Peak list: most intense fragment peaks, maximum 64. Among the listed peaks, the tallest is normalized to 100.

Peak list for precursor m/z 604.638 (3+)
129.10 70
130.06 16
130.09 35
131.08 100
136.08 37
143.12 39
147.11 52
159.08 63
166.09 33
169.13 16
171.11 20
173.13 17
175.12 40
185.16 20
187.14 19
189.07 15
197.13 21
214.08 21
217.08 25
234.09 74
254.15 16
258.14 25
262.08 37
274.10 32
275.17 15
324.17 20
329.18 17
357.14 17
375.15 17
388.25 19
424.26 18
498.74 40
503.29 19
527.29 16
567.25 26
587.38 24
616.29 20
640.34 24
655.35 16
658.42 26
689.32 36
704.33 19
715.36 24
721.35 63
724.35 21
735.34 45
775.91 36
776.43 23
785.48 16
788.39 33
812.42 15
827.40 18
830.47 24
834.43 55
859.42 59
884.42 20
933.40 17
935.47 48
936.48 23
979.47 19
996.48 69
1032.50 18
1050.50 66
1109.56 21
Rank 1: SC(pam)GTIGLIHAVANNQDK
Assignment confidence: fairly high, 95%
PTMs: propionamide on C2; Chemical formula: C75H126N24O26S; Calculated mass: 1810.8996 Da; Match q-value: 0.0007; Protein: Ubiquitin carboxyl-terminal hydrolase isozyme L1 (UCHL1, P09936); Location: 89-105; Species: Homo sapiens; Precursor neutral mass: 1810.892 Da; Termini: one end was not made by the enzyme; Order taken from the database: S1-C2, G3-I5, G6-L7, A12-D16
Labelled peaks: 129.10 [y1-H2O] | 130.09 [y1-NH3] | 147.11 [y1] | 234.09 [a2] | 262.08 [b2] | 329.18 [int GTIG] | 498.74 [y9++] | 640.34 [y12++] | 689.32 [y6] | 775.91 [y15++] | 788.39 [y7] | 859.42 [y8] | 935.47 [b9-H2O] | 996.48 [y9] | 1109.56 [y10]

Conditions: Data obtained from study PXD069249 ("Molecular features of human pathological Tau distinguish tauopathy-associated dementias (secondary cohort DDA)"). Source species: Homo sapiens. Sample conditions: material: brain tissue, Brodmann area 39; extract: sarkosyl-insoluble fraction; clinical group: corticobasal degeneration. The protease used was trypsin. Which instrument and fragmentation? Q Exactive HF and HCD.